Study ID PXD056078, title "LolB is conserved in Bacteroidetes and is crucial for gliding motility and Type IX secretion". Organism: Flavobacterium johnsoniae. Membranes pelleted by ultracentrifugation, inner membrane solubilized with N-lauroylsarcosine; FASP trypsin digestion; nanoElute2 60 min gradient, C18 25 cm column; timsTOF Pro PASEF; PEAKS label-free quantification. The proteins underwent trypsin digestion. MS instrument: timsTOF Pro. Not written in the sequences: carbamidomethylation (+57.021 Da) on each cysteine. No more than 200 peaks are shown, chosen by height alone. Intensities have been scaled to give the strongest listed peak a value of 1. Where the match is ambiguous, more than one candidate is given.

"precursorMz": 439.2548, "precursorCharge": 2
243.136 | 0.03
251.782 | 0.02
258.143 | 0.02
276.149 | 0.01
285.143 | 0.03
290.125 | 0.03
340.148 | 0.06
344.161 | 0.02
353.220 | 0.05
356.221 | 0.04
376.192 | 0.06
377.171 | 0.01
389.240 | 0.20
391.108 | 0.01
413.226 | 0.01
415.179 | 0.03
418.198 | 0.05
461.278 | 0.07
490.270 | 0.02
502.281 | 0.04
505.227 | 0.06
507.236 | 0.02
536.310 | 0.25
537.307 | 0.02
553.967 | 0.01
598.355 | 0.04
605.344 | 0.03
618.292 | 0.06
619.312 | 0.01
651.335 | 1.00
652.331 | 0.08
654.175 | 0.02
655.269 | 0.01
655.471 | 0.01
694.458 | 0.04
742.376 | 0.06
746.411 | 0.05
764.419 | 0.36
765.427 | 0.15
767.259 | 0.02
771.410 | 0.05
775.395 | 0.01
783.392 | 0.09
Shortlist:
* LIDFIEK (confidence 0.98)
PTMs: none
Precursor error: -0.7 ppm
Matched intensity: 65%
Bonds covered: 4 of 6
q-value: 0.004
Precursor neutral mass: 876.495 Da
Order not shown by the fragments: I5-K7
Marked peaks: internal IE (243.136); y2-H2O (258.143); y3 (389.240); internal DFIE (505.227); y4 (536.310); y5 (651.335); y6-H2O (746.411); y6 (764.419); y6 M+1 (765.427)